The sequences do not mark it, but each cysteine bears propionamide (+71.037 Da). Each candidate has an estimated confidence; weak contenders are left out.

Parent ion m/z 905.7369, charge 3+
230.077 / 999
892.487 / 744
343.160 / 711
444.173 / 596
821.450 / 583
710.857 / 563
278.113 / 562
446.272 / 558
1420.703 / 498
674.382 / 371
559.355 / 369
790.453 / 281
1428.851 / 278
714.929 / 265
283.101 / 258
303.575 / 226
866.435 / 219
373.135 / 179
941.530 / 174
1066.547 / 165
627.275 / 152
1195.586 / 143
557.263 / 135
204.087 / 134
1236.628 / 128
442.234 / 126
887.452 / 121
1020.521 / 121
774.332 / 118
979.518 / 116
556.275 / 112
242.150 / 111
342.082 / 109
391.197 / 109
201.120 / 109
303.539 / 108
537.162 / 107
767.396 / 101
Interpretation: DNIVSYNDEGGGEEDTQAFDIGTLR
P(correct): 0.90
Modified residues: none | Precursor mass error: -2.0 ppm | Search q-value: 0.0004 | Order taken from the database: D1-N2, S5-E14, D15-Q17, G22-R25
Annotated peaks: [(446.272, "y4"), (559.355, "y5"), (674.382, "y6"), (821.450, "y7"), (892.487, "y8"), (1236.628, "y11"), (230.077, "b2"), (343.160, "b3"), (442.234, "b4"), (278.113, "YN internal"), (373.135, "GGEE internal")]

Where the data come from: The sample analysed here came from Bos taurus. The sample: strain: German Holstein; material: kidney cortex and medulla; medium: total mixed ration, 15% crude protein. Digest: trypsin. Run on Q Exactive HF.